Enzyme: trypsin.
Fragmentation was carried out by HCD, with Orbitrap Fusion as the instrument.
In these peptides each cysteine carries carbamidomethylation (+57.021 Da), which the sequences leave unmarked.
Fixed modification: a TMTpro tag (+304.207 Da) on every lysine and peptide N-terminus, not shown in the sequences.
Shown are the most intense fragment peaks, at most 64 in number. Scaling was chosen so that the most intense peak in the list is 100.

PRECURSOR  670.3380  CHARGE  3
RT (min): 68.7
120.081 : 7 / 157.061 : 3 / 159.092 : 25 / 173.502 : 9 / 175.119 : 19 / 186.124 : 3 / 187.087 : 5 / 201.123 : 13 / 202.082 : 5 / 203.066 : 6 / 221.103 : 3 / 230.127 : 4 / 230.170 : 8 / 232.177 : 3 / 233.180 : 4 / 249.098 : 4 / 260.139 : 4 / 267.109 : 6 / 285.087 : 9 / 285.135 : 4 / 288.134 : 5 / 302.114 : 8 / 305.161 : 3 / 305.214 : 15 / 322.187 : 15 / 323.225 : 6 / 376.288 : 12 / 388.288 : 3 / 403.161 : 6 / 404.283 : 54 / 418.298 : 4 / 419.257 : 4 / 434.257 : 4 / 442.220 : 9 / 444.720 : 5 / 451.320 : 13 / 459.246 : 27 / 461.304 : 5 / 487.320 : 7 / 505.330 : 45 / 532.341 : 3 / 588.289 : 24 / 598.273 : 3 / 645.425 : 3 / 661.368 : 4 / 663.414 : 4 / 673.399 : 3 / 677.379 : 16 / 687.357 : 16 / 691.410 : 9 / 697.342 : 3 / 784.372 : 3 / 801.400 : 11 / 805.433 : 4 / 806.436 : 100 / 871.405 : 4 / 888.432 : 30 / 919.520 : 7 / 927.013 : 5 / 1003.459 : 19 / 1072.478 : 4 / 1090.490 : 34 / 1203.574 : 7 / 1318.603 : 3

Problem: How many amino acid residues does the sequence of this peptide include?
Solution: The peptide has 14 residues.

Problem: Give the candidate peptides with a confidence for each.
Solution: VTWDISDSNVEHFR - 99%

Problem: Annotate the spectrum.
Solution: imm. F (120.08) | imm. W (159.09) | y(1) (175.12) | internal IS (201.12) | internal SN (202.08) | internal SD (203.07) | y(3)(2+) (230.13) | internal EH-18 (249.10) | internal TW-28 (260.14) | internal EH (267.11) | internal HF (285.14) | internal TW (288.13) | internal WD (302.11) | y(2)-17 (305.16) | whole tag (305.21) | y(2) (322.19) | a(1) (376.29) | internal TWD (403.16) | b(1) (404.28) | y(3)-17 (442.22) | y(7)(2+) (444.72) | y(3) (459.25) | b(2)-18 (487.32) | b(2) (505.33) | y(4) (588.29) | a(3) (663.41) | b(3)-18 (673.40) | y(5) (687.36) | b(3) (691.41) | y(6)-17 (784.37) | y(6) (801.40) | b(4) (806.44) | y(7)-17 (871.41) | y(7) (888.43) | b(5) (919.52) | y(8) (1003.46) | y(9)-18 (1072.48) | y(9) (1090.49) | y(10) (1203.57) | y(11) (1318.60)

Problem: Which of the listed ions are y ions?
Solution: y1, y2, y3, y4, y5, y6, y7, y8, y9, y10 and y11.

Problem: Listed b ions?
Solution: b1, b2, b3, b4 and b5.

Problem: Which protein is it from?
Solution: Collagen alpha-1(XIV) chain (Col14a1, A6HRH1), residues 754 to 767.